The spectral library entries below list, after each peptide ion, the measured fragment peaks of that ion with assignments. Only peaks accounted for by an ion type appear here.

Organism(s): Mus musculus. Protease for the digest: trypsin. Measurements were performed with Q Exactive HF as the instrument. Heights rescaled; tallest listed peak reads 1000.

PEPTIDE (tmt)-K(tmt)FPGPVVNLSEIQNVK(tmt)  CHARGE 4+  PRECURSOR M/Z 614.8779
101.072  86 "imm Q" / 102.056  92 "imm E" / 120.081  77 "imm F" / 186.124  38 "VN-CO internal" / 197.129  49 "PV internal" / 199.072  33 "SE-H2O internal" / 200.140  40 "NL-CO internal" / 214.119  51 "VN internal" / 217.082  53 "SE internal" / 228.134  44 "NL internal"
230.170  400 "tag ion" / 242.150  30 "IQ internal" / 243.109  33 "QN internal" / 367.752  96 "b2^2" / 376.276  745 "y1" / 444.789  397 "b4^2" / 475.345  265 "y2" / 493.315  85 "b5^2" / 542.851  732 "b6^2" / 572.362  57 "y3-NH3"
587.428  111 "b1" / 589.388  380 "y3" / 592.385  570 "b7^2" / 649.406  1000 "b8^2" / 699.431  30 "y4-H2O" / 700.420  171 "y4-NH3" / 705.948  214 "b9^2" / 717.447  168 "y4" / 734.498  130 "b2" / 740.460  255 "b10-H2O^2"
749.464  112 "b10^2" / 804.980  84 "b11-H2O^2" / 813.986  58 "b11^2" / 888.575  71 "b4" / 1056.697  40 "a6" / 1084.692  58 "b6" / 1183.768  37 "b7"
Match confidence: 0.99

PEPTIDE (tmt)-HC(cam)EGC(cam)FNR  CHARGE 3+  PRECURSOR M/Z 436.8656
102.056  209 "imm E" / 110.072  197 "imm H" / 112.087  102 "imm R-NH3" / 120.081  437 "imm F" / 133.043  1000 "imm C(cam)" / 158.093  129 "y1-NH3" / 175.119  434 "y1" / 184.118  299 "b1^2" / 218.060  103 "GC(cam) internal" / 230.170  984 "tag ion"
262.087  53 "C(cam)E-CO internal" / 262.119  47 "FN internal" / 264.133  114 "b2^2" / 272.136  228 "y2-NH3" / 289.162  166 "y2" / 290.080  39 "C(cam)E internal" / 328.654  43 "b3^2" / 329.091  121 "C(cam)EG-H2O internal" / 339.234  401 "a1" / 347.102  72 "C(cam)EG internal"
357.166  44 "b4^2" / 367.229  927 "b1" / 419.204  79 "y3-NH3" / 499.266  64 "a2" / 527.261  124 "b2" / 579.236  43 "y4-NH3" / 596.262  140 "y4" / 636.258  41 "y5-NH3" / 653.283  332 "y5" / 656.305  40 "b3"
713.324  57 "b4" / 764.317  96 "y6-H2O" / 782.328  91 "y6"
Match confidence: 0.99

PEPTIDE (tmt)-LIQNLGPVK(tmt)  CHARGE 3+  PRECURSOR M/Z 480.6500
101.072  136 "imm Q" / 230.170  858 "tag ion" / 286.703  43 "y3^2" / 315.260  146 "a1" / 343.254  407 "b1" / 359.250  30 "y1-NH3" / 376.276  1000 "y1" / 428.345  55 "a2" / 456.339  355 "b2" / 475.345  211 "y2"
556.403  46 "a3" / 572.398  182 "y3" / 584.398  320 "b3" / 629.419  168 "y4" / 698.441  262 "b4"
Match confidence: 0.99

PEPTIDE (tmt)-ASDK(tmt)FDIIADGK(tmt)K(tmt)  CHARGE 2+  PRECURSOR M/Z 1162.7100
230.170  1000 "tag ion" / 273.213  77 "a1" / 301.208  96 "b1" / 376.276  229 "y1" / 388.240  45 "b2" / 415.288  43 "GK(tmt) internal" / 503.267  273 "b3" / 561.815  28 "b6^2" / 620.362  87 "DK(tmt)F internal" / 733.539  58 "y2"
767.930  29 "b10^2" / 790.557  818 "y3" / 832.530  46 "a4" / 860.526  101 "b4" / 905.583  123 "y4" / 911.576  145 "y10^2" / 976.620  157 "y5" / 979.599  59 "a5" / 1007.596  62 "b5" / 1089.710  95 "y6"
1122.622  462 "b6" / 1153.707  47 "p-H2O^2" / 1202.789  189 "y7" / 1235.706  114 "b7" / 1317.814  50 "y8" / 1348.792  70 "b8" / 1419.829  36 "b9" / 1464.886  41 "y9" / 1534.854  219 "b10" / 1822.147  26 "y10"
Match confidence: 0.99

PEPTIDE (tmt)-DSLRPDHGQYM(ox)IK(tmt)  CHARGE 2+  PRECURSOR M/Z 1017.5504
110.072  38 "imm H" / 230.170  576 "tag ion" / 345.198  133 "b1" / 376.276  428 "y1" / 432.230  87 "b2" / 457.251  39 "b6^2" / 489.360  152 "y2" / 517.319  47 "a3" / 545.316  70 "b3" / 572.398  156 "y3-CH4SO"
618.320  44 "b9^2" / 684.390  120 "b4-NH3" / 699.854  40 "b10^2" / 701.416  182 "b4" / 735.461  119 "y4-CH4SO" / 863.524  37 "y5-CH4SO" / 895.487  52 "b6-H2O" / 896.470  166 "b6-NH3" / 913.496  1000 "b6" / 920.542  149 "y6-CH4SO"
985.548  727 "p-CH4SO^2" / 1022.565  47 "a7" / 1050.556  49 "b7" / 1057.601  410 "y7-CH4SO" / 1269.679  130 "y9-CH4SO" / 1471.778  45 "y10-H2O" / 1481.736  42 "b11-CH4SO"
Match confidence: 0.99